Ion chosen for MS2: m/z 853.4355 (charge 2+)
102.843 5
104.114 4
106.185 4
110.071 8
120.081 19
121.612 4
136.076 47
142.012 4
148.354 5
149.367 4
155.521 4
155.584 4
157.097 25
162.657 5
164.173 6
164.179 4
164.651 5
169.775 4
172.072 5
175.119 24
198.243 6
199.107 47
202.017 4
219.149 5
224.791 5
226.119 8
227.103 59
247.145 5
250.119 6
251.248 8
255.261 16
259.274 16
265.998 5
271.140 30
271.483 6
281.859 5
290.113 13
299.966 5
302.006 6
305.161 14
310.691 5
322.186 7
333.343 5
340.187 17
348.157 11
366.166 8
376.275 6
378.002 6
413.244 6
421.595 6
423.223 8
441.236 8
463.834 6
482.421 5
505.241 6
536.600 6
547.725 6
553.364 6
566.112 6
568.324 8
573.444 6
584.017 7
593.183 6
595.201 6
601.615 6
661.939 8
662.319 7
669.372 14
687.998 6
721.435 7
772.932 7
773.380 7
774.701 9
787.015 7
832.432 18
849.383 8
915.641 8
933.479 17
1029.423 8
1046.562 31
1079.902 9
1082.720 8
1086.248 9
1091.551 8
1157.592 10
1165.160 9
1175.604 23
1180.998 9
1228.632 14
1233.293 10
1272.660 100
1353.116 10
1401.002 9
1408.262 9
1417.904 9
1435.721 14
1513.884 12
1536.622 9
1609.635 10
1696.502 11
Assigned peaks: [(175.12, "y1"), (322.19, "y2"), (568.32, "y4"), (669.37, "y5"), (832.43, "y6"), (933.48, "y7"), (1046.56, "y8"), (1175.60, "y9"), (1272.66, "y10"), (1435.72, "y11"), (157.10, "b2"), (271.14, "b3"), (773.38, "b7"), (305.16, "y2-NH3"), (1157.59, "y9-H2O"), (340.19, "internal PEL"), (348.16, "internal TYT-H2O"), (366.17, "internal TYT"), (441.24, "internal PELT"), (120.08, "imm(F)"), (136.08, "imm(Y)")]
Peptide candidates:
1. VGNYPELTYTFVFR (99%)
Modified residues: none | Formula: C82H116N18O22 | Precursor mass error: +3.1 ppm | Explained intensity: 41% | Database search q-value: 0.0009 | Taxon: Mytilus galloprovincialis | Neutral mass: 1704.856 Da | Residues the ladder does not order: V1-G2, F11-V12

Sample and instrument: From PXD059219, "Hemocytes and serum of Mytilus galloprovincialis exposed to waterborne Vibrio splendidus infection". This one is from Mytilus galloprovincialis. Cleavage enzyme: trypsin. For these measurements the instrument was LTQ Orbitrap Elite.